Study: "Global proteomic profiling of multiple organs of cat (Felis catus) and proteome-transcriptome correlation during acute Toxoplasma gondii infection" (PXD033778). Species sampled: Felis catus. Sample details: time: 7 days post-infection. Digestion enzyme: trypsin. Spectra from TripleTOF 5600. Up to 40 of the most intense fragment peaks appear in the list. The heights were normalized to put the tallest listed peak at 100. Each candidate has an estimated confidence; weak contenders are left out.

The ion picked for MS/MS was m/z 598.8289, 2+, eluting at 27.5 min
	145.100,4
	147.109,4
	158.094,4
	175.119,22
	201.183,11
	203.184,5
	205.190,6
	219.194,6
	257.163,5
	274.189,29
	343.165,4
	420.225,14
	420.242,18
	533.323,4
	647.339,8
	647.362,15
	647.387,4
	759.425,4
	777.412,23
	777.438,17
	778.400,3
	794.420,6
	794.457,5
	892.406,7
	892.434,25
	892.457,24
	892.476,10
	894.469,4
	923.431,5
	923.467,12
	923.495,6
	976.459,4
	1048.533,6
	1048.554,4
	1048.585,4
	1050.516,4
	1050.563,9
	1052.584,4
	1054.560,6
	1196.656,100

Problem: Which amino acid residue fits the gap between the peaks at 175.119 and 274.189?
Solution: Peak-to-peak difference 99.070; matches valine (V), residue mass 99.068.

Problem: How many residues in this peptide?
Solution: The peptide has 7 residues.

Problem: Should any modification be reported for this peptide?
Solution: Yes, record an iTRAQ 8-plex tag on the N-terminus.

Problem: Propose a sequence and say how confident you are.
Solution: (+304.21)-DLNFEVR
Certainty: almost certain, 99%
Next best: -

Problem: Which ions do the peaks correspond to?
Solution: y1-NH3 (158.09); y1 (175.12); y2-NH3 (257.16); y2 (274.19); b1 (420.24); b2 (533.32); b3 (647.36); y6-H2O (759.43); b4-NH3 (777.41); y6 (777.44); b4 (794.42); b5 (923.47); p (1196.66)

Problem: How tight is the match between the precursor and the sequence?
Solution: Referenced to the computed m/z of 598.8325, the error is -6.0 ppm.

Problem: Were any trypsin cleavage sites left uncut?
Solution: Zero missed sites.